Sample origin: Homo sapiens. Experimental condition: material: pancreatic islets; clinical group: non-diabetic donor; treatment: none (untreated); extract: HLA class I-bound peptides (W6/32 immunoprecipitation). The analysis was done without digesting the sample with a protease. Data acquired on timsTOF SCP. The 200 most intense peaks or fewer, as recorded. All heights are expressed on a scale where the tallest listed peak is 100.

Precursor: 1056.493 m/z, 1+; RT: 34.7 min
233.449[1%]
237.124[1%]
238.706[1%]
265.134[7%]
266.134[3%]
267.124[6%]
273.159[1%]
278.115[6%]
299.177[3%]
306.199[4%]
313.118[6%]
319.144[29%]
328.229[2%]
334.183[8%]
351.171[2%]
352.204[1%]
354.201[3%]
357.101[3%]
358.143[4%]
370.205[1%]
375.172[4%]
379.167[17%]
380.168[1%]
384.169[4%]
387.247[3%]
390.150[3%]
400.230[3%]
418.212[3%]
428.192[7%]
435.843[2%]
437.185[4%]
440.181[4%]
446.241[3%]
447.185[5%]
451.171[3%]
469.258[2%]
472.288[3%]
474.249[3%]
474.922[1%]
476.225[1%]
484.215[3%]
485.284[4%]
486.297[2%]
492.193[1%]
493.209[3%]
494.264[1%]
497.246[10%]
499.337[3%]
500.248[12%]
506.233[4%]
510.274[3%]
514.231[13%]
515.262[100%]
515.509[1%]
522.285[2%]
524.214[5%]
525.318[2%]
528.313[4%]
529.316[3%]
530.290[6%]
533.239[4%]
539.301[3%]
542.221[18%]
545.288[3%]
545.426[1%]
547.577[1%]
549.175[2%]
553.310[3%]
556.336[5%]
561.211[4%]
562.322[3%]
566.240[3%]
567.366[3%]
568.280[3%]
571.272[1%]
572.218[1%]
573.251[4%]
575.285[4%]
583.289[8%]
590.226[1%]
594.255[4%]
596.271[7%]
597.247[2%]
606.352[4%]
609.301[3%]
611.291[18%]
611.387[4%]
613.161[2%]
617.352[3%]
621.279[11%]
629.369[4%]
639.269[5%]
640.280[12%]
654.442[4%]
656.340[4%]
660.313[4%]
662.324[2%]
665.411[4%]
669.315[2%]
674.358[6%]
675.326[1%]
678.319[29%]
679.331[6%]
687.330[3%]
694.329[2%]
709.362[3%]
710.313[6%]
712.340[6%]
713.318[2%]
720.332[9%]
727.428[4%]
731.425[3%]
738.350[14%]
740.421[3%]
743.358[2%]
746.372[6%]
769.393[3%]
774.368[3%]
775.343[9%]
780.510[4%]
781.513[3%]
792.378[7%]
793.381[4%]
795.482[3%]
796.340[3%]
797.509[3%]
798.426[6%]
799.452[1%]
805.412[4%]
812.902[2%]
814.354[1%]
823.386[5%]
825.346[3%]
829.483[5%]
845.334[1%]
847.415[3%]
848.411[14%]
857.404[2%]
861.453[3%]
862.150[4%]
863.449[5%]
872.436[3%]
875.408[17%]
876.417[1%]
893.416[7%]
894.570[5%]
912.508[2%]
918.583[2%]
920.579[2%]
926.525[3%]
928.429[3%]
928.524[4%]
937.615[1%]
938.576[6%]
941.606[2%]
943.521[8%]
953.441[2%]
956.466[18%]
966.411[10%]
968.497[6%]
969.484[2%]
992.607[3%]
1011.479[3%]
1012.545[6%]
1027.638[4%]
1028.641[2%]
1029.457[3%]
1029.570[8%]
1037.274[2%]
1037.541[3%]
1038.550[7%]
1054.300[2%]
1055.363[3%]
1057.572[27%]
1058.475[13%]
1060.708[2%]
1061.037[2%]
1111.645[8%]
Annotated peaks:
mz,ion
515.262,y4
678.319,y5
319.144,y2
542.221,b4
611.291,a5
875.408,b7
379.167,b3
738.350,b6
514.231,a4
621.279,b5-H2O
497.246,y4-H2O
720.332,b6-H2O
775.343,y6-NH3
334.183,internal PVH
792.378,y6
679.331,y5 iso1
524.214,b4-H2O
639.269,b5
375.172,internal NYP
793.381,y6 iso1
418.212,y3
847.415,a7
351.171,a3
857.404,b7-H2O
380.168,b3 iso1
876.417,b7 iso1
237.124,a2
ID: TYNYPVHY - firm, 99%
Modifications: none; Chemical formula: C51H65N11O14; Intensity explained: 37%; Bond coverage: 6 of 7; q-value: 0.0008; From protein: Cell cycle control protein 50A (TMEM30A, Q9NV96); Protein positions: 296-303; Measured neutral mass: 1055.486 Da; Order taken from the database: T1-Y2